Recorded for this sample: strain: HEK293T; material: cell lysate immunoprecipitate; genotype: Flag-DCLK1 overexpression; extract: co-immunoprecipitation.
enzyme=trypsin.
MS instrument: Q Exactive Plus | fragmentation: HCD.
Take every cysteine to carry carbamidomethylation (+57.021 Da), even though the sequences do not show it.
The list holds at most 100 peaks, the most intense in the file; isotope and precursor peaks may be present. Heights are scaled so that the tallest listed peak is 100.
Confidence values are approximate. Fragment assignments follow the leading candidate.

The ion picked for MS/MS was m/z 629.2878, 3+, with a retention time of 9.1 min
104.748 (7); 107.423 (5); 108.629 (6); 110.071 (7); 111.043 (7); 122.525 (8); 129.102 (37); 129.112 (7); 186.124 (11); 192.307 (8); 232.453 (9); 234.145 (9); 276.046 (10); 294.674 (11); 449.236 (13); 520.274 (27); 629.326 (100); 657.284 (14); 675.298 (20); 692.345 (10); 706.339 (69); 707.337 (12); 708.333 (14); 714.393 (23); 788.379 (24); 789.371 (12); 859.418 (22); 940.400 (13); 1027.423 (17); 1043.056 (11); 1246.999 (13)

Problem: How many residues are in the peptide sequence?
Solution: It contains 19 residues.

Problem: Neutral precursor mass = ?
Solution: A neutral mass of 1884.842 Da follows from (m/z − 1.00728) × 3.

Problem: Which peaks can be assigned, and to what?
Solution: 234.145 = y2 | 449.236 = y4 | 520.274 = y5 | 706.339 = y7 | 940.400 = y9 | 186.124 = b2 | 675.298 = b7 | 788.379 = b8 | 859.418 = b9 | 129.102 = y1-18 | 789.371 = y8-64 | 657.284 = b7-18 | 707.337 = y7+i

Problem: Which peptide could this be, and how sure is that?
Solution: GKGEDSTLASSM[+15.9949]GEATNSK
Confidence: near certain